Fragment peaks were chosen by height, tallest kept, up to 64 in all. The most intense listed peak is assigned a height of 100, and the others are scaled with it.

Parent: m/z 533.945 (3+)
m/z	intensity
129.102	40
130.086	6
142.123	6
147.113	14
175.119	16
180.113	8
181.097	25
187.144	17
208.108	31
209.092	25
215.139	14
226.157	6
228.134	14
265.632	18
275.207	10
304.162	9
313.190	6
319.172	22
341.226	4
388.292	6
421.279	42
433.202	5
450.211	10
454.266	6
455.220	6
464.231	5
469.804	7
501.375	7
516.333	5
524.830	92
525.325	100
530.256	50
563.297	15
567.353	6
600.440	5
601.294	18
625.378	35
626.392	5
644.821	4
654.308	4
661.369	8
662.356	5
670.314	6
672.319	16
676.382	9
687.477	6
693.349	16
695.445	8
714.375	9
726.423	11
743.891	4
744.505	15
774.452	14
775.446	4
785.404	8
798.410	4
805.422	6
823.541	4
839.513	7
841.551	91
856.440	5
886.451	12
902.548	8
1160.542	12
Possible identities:
1. ITPKSETELAPEER, probability 98%
Mods: none
Formula: C68H114N18O26
Intensity explained: 21%
Backbone bonds with an ion: 9 of 13
Protein: DNA-directed RNA polymerase subunit beta (rpoB, B2UQY2)
Fragment annotation: 175.119 y(1) | 304.162 y(2) | 433.202 y(3) | 530.256 y(4) | 265.632 y(4)++ | 601.294 y(5) | 714.375 y(6) | 1160.542 y(10) | 644.821 y(11)++ | 693.349 y(12)++ | 215.139 b(2) | 886.451 b(8) | 187.144 a(2) | 672.319 internal PKSETE
Further peaks fit a co-eluting peptide: QPPGSVLLKK/2 at m/z 533.83, with 147.113 y(1) | 275.207 y(2) | 388.292 y(3) | 501.375 y(4) | 600.440 y(5) | 687.477 y(6) | 841.551 y(8)

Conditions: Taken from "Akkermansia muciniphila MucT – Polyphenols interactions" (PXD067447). The sample originates from Akkermansia muciniphila ATCC BAA-835. Experimental condition: strain: MucT (ATCC BAA-835); material: cells; medium: basal medium; treatment: vehicle control; time: 21 h. The proteins were cleaved with trypsin. Instrument: Orbitrap Exploris 480, HCD.